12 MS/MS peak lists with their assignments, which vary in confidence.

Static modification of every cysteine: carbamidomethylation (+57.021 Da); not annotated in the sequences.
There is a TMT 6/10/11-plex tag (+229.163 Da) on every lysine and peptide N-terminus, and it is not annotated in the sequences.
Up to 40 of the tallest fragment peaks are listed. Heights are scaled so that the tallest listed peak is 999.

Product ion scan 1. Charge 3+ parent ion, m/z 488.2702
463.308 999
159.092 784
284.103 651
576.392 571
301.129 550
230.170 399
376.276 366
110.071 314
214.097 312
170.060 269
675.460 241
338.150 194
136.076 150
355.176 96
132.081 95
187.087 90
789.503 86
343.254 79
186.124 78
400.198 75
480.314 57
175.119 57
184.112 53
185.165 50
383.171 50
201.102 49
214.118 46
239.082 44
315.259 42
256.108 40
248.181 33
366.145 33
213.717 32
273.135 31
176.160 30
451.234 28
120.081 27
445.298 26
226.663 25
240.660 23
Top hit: unknown

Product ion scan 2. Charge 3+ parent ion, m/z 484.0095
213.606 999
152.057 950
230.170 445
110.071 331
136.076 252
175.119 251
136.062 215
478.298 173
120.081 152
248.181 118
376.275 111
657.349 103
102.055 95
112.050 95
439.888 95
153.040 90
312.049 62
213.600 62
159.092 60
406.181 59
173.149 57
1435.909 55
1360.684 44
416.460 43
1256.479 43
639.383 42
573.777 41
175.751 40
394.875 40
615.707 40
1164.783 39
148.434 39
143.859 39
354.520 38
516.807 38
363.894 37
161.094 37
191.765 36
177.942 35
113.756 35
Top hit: not identified

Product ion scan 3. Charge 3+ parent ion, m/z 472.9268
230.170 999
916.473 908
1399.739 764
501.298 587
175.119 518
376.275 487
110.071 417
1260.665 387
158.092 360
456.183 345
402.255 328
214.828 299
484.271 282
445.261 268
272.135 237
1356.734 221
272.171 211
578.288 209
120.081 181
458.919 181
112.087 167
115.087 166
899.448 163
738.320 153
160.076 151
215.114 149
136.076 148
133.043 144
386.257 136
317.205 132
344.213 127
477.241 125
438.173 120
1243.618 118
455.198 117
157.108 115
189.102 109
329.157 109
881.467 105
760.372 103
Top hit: no confident match

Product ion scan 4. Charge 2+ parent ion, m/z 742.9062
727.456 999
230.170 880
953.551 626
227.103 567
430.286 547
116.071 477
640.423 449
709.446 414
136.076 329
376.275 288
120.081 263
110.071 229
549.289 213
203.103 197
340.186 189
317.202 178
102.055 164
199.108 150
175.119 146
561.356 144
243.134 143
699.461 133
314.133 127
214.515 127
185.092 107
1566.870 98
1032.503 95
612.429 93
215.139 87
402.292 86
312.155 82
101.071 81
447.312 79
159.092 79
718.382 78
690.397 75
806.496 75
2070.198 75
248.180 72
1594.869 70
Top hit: SLPLSPELESSP, probability 98%
Calculated monoisotopic mass: 1483.7973 Da
Error: +0.4 ppm
Share of listed intensity explained: 72%
Protein match: Serine/threonine-protein kinase MRCK gamma (CDC42BPG, Q6DT37)
Location: 1540-1551
Labelled peaks:
  727.456 b(5)
  230.170 whole tag
  953.551 b(7)
  227.103 int. PE
  430.286 b(2)
  116.071 y(1)
  640.423 b(4)
  709.446 b(5)-H2O
  203.103 y(2)
  340.186 int. PEL
  317.202 b(1)
  102.055 imm(E)
  199.108 int. PE-CO
  243.134 int. EL
  699.461 a(5)
  314.133 int. SPE
  185.092 y(2)-H2O
  612.429 a(4)
  215.139 int. EL-CO
  402.292 a(2)
  806.496 b(6)-H2O

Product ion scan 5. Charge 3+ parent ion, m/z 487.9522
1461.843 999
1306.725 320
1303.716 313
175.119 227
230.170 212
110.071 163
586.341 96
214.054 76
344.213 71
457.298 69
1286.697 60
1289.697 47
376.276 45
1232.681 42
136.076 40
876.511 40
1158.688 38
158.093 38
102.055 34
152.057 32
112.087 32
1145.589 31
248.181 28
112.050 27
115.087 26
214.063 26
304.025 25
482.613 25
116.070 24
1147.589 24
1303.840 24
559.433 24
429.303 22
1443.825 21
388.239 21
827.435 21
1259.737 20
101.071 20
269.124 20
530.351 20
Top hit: NLEQSKER, probability 80%
Labelled peaks:
  1461.843 parent
  175.119 y(1)
  230.170 whole tag
  586.341 b(3)
  344.213 b(1)
  457.298 b(2)
  876.511 y(5)
  1158.688 b(6)
  158.093 y(1)-NH3
  102.055 imm(E)
  112.087 imm(R-NH3)
  429.303 a(2)
  101.071 imm(Q)

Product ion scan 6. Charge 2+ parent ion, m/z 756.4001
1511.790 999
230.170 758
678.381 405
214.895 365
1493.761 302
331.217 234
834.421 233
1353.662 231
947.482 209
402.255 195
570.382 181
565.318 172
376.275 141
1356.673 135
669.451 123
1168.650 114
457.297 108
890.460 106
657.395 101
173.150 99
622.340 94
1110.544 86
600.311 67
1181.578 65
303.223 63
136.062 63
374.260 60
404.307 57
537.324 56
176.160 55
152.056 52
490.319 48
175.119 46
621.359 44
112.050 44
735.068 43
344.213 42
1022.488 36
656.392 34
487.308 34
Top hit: none found

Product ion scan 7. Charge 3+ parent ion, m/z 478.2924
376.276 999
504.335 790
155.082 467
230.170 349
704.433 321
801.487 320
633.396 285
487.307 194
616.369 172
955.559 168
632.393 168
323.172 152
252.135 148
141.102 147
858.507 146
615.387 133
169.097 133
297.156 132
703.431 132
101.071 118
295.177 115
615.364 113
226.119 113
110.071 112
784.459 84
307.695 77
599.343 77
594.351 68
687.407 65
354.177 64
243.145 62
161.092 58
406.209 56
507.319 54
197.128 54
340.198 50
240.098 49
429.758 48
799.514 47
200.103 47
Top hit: unassigned

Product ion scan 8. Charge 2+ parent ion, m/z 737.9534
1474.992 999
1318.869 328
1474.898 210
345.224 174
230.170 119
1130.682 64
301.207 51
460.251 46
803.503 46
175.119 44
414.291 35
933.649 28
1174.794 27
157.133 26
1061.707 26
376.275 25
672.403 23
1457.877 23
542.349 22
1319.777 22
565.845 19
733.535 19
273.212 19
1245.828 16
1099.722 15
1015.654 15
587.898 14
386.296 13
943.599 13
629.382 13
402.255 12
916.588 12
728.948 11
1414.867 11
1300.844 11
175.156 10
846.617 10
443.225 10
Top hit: not identified

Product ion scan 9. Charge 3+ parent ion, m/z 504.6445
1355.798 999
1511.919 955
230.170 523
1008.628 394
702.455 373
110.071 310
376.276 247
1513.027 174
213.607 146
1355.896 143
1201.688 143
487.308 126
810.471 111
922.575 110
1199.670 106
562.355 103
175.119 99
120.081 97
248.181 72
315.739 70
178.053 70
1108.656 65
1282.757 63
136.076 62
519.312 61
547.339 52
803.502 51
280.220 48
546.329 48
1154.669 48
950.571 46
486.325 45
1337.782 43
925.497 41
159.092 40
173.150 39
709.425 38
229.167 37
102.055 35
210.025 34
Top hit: no confident match

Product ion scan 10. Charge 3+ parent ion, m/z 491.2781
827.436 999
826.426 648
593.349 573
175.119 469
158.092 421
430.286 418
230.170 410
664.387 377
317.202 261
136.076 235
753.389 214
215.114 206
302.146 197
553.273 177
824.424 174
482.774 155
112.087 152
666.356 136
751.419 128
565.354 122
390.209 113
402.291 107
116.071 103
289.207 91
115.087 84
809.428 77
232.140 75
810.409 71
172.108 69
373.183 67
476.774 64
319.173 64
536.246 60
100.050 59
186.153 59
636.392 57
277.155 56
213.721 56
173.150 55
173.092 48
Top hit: not identified

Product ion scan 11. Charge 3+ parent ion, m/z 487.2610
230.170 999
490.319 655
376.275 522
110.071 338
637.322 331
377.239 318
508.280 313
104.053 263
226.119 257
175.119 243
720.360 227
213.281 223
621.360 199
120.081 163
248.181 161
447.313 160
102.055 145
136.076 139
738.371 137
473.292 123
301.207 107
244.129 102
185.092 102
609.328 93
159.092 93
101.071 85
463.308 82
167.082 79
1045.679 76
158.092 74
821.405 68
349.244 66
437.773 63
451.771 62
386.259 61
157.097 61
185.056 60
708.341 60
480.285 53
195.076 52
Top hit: FMETTMNK, probability 99%
Calculated monoisotopic mass: 1458.7617 Da
Error: -0.3 ppm
Share of listed intensity explained: 63%
Protein match: Guanylate-binding protein 6 (GBP6, Q6ZN66)
Location: 383-390
Labelled peaks:
  230.170 whole tag
  490.319 y(2)
  376.275 y(1)
  637.322 b(3)
  377.239 b(1)
  508.280 b(2)
  104.053 imm(M)
  720.360 b(4)-H2O
  621.360 y(3)
  120.081 imm(F)
  102.055 imm(E)
  738.371 b(4)
  473.292 y(2)-NH3
  609.328 a(3)
  821.405 b(5)-H2O
  349.244 a(1)
  480.285 a(2)

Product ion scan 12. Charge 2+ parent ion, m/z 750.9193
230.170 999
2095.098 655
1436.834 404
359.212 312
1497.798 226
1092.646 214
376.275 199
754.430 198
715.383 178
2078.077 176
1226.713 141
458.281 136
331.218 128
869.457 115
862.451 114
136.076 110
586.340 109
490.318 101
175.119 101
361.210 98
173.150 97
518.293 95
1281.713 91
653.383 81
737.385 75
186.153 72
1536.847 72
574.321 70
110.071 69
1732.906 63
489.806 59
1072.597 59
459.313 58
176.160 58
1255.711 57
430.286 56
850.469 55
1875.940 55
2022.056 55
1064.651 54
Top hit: MVNYIQM(+15.99)K, probability 90%
Calculated monoisotopic mass: 1499.8246 Da
Error: -0.4 ppm
Share of listed intensity explained: 27%
Protein match: Twinfilin-2 (TWF2, Q6IBS0)
Location: 197-204
Labelled peaks:
  230.170 whole tag
  376.275 y(1)
  136.076 imm(Y)
  361.210 b(1)
  737.385 b(4)
  574.321 b(3)
  459.313 y(2)-CH4SO
  850.469 b(5)

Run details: Derived from Homo sapiens. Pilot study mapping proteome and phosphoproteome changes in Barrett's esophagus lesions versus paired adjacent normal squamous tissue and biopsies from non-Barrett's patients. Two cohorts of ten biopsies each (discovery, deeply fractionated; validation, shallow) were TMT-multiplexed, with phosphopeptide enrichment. The enzyme used for digestion was trypsin. The peptides were measured on Q Exactive HF-X. Processing: isotope clusters collapsed and converted to charge 1; other peaks left as measured.